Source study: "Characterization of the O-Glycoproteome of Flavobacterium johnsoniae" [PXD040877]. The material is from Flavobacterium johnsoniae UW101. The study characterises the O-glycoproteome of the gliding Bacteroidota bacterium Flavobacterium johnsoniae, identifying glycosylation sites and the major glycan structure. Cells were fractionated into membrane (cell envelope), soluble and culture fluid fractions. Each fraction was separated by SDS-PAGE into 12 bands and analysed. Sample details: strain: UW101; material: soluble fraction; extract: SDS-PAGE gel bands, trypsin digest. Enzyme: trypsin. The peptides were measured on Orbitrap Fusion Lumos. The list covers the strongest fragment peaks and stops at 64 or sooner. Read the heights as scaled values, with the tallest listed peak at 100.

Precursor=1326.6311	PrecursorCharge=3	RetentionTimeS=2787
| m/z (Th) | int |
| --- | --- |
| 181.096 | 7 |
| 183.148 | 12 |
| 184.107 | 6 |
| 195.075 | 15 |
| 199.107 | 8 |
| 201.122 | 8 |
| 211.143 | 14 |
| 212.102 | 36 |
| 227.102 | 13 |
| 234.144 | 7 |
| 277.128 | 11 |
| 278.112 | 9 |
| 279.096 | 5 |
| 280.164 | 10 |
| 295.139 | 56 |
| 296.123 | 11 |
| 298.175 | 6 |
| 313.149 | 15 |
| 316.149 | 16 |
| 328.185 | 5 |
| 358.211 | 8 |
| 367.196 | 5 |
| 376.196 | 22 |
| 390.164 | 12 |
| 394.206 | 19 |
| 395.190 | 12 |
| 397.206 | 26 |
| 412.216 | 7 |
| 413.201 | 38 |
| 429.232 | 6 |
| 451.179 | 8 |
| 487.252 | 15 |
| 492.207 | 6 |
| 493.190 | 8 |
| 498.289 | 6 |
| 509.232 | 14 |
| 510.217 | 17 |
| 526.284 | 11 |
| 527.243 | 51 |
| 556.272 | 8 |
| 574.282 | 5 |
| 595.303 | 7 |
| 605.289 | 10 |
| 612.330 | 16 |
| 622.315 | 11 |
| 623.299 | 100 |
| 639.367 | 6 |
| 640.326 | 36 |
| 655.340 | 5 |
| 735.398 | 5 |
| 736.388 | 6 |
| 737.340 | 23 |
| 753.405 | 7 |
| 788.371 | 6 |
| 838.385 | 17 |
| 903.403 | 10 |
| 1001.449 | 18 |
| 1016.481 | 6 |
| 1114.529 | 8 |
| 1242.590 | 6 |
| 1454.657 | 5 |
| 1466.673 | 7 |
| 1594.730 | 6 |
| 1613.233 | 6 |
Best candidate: NPTVDIIPLFESVDDLQNAHQIM[Oxidation]EQLYTNPEYSK, probability 90%
Modifications: oxidation on M23
Theoretical neutral mass: 3976.9041 Da
Matched intensity: 83%
Bond coverage: 14 of 33
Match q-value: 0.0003
Protein: Phosphoenolpyruvate carboxylase (Fjoh_2806, A5FG47)
Organism: Flavobacterium johnsoniae
Neutral mass: 3976.871 Da
Peaks accounted for:
183.148 → internal-IP-CO
184.107 → a2
195.075 → b2-NH3
199.107 → y3 2+
201.122 → internal-TV
211.143 → internal-IP
212.102 → b2
227.102 → internal-PE
234.144 → y2
280.164 → internal-PTV-H2O
295.139 → b3-H2O
296.123 → b3-NH3
298.175 → internal-PTV
313.149 → b3
316.149 → internal-TVD
328.185 → internal-VDI
358.211 → internal-PLF
390.164 → internal-IM[Oxidation]E
394.206 → b4-H2O
395.190 → b4-NH3
397.206 → y3
412.216 → b4
413.201 → internal-PTVD
429.232 → internal-TVDI
487.252 → internal-PLFE
509.232 → b5-H2O
510.217 → b5-NH3
526.284 → internal-PTVDI
527.243 → b5
574.282 → internal-PLFES
605.289 → y5-H2O
612.330 → a6
622.315 → b6-H2O
623.299 → y5
639.367 → internal-PTVDII
640.326 → b6
735.398 → b7-H2O
736.388 → b7-NH3
737.340 → y6
753.405 → b7
838.385 → y7
1001.449 → y8
1114.529 → y9
1242.590 → y10
1613.233 → y27 2+